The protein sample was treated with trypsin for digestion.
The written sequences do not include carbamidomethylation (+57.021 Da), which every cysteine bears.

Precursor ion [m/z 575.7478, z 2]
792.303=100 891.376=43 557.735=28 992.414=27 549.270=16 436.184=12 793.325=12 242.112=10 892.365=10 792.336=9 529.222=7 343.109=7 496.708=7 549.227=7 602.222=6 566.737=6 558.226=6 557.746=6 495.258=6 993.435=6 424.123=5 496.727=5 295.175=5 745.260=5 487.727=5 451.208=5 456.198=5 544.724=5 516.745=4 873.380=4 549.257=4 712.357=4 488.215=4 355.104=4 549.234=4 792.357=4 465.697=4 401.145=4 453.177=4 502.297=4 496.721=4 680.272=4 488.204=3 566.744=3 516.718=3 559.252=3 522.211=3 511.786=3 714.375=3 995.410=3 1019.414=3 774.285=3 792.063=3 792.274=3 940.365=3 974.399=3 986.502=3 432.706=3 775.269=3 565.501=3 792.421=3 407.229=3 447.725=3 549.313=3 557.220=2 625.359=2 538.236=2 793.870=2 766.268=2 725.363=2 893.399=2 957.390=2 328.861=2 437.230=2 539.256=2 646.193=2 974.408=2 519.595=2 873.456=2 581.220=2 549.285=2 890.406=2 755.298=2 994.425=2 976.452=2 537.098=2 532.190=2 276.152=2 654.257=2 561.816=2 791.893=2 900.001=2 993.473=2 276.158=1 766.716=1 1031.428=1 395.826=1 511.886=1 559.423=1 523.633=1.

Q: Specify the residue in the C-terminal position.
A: K, lysine.

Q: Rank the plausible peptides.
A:
* GTTVY(+79.97)LCEK: 0.99

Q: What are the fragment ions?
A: 276.16: y2 +EK, 436.18: y3 +C, 549.27: y4 +L, 792.30: y5 +Y(+79.97), 891.38: y6 +V, 992.41: y7 +T, 496.71: y7^2, 602.22: b5, 774.29: y5-H2O, 775.27: y5-NH3, 974.41: y7-H2O, 488.20: y7-NH3^2, 538.24: y8-H2O^2, 242.11: b3-H2O, 566.74: prec-H2O^2, 646.19: int(Y(+79.97)LCE)

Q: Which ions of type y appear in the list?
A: y2, y3, y4, y5, y6 and y7.